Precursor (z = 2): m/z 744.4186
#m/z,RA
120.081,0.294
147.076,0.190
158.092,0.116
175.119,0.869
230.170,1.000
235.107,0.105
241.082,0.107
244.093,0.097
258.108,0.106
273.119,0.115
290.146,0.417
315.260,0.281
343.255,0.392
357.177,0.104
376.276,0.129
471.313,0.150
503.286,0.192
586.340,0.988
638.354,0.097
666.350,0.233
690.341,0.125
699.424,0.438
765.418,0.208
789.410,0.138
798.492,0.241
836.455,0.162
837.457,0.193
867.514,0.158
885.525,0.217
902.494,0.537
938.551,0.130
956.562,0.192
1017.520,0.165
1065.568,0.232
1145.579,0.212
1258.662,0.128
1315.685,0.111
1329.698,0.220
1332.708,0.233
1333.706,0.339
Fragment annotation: 175.12 y1 +R, 290.15 y2 +D, 690.34 y6, 789.41 y7 +V, 902.49 y8 +I, 1017.52 y9 +D, 1145.58 y10 +Q, 343.26 b1 +(tmt)-L, 471.31 b2 +Q, 586.34 b3 +D, 699.42 b4 +I, 798.49 b5 +V, 885.53 b6 +S, 956.56 b7 +A, 158.09 y1-NH3, 273.12 y2-NH3, 867.51 b6-H2O, 938.55 b7-H2O, 315.26 a1, 244.09 int. QD, 357.18 int. QDI, 230.17 cleaved tag
Proposed peptides:
#1 (tmt)-LQDIVSALEDR: 99%
Elemental formula: C61[13C]4H111N16[15N]O22 | Theoretical neutral mass: 1486.8194 Da | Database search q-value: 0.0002 | Precursor neutral mass: 1486.823 Da

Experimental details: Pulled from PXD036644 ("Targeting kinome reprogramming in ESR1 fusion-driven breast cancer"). Organisms in this study: Homo sapiens and Mus musculus. Conditions of this sample: material: patient-derived xenograft tumor; clinical group: ER-positive breast cancer; fraction: 04. Cleaved with trypsin. Run on LTQ Orbitrap, fragmented with HCD.